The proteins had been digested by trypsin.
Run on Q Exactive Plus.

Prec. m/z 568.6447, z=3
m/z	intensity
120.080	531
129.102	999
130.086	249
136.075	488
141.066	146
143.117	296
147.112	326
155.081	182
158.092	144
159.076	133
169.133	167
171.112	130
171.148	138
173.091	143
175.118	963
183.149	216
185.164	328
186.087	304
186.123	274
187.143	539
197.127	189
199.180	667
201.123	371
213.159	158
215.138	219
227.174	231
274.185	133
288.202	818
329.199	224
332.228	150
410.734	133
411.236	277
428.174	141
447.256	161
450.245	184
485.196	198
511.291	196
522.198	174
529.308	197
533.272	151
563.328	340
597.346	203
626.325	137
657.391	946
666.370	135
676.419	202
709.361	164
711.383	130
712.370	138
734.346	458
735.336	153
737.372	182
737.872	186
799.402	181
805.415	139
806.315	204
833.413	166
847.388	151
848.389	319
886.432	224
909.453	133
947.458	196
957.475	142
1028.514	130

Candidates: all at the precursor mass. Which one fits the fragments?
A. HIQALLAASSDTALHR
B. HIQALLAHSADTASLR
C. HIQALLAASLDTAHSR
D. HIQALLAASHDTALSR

Answer A: HIQALLAASSDTALHR.

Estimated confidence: high
Fragment annotation: 158.092 y1-NH3, 175.118 y1, 450.245 b4, 563.328 b5, 597.346 y5, 676.419 b6, 712.370 y6, 799.402 y7, 886.432 y8, 957.475 y9, 1028.514 y10